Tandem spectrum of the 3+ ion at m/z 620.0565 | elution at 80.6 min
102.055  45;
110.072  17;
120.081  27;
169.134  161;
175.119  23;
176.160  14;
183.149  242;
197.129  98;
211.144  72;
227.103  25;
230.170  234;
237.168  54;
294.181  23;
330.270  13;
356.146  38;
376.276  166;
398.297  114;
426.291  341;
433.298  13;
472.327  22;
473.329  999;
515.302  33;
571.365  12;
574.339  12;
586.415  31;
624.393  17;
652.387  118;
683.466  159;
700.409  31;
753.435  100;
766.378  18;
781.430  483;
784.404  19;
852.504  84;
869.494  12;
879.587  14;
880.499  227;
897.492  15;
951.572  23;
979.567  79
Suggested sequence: [+229.1629]-PVPEEVVPVPIPK[+229.1629]
P(correct): 99%
Formula: C83[13C]8H150N16[15N]2O22
Calculated monoisotopic mass: 1857.1381 Da
Bonds covered: 9 of 12
From protein: Titin (Ttn, A2ASS6)
Taxon: Mus musculus
Measured neutral mass: 1857.148 Da
Order not shown by the fragments: P1-V2, P3-E4, P8-V9
Fragment annotation: 102.06 -> imm(E); 169.13 -> int VP-28; 183.15 -> int PI-28; 197.13 -> int VP; 211.14 -> int PI; 227.10 -> int PE; 230.17 -> tag ion; 237.17 -> y2^2; 294.18 -> int PVP; 356.15 -> int PEE; 376.28 -> y1; 398.30 -> a2; 426.29 -> b2; 473.33 -> y2; 586.42 -> y3; 624.39 -> a4; 652.39 -> b4; 683.47 -> y4; 753.44 -> a5; 781.43 -> b5; 852.50 -> a6; 879.59 -> y6; 880.50 -> b6; 951.57 -> a7; 979.57 -> b7

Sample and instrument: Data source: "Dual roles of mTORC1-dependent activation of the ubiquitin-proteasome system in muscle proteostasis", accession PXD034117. Material from Mus musculus was analysed. The sample: material: skeletal muscle. Proteolysis: trypsin. Acquired on Q Exactive HF.